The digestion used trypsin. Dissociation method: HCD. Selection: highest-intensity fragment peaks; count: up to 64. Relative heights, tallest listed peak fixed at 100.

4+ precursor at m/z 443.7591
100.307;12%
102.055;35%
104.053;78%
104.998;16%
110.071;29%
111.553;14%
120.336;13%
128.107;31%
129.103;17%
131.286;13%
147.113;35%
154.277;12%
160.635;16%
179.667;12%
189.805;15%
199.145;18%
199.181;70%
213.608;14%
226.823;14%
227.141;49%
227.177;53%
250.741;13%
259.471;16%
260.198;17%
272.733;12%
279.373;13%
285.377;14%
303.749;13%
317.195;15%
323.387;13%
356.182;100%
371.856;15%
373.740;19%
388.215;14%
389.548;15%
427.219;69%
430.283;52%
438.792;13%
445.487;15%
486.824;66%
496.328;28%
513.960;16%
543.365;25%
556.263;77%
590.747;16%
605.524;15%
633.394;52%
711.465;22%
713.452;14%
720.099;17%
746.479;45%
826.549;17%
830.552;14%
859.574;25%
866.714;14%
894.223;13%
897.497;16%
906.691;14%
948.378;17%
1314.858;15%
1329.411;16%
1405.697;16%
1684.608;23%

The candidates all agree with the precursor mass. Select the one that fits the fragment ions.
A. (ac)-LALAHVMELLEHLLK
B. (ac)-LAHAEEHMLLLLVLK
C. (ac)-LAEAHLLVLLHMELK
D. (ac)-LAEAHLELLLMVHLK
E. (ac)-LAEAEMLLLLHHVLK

Which one? E, (ac)-LAEAEMLLLLHHVLK. Count of matched b and y ions: 3 for A, 3 for B, 5 for C, 6 for D and 14 for E.

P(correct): 99%
Identified fragments: 356.182 is b3; 104.053 is imm M; 556.263 is b5; 199.181 is LL-CO internal; 427.219 is b4; 486.824 is y8(2+); 227.177 is LL internal; 430.283 is y7(2+); 633.394 is y5; 227.141 is b2; 746.479 is y6; 102.055 is imm E; 147.113 is y1; 128.107 is a1; 110.071 is imm H; 496.328 is y4; 543.365 is y9(2+); 373.740 is y6(2+); 199.145 is a2; 260.198 is y2; 129.103 is y1-H2O; 317.195 is y5(2+)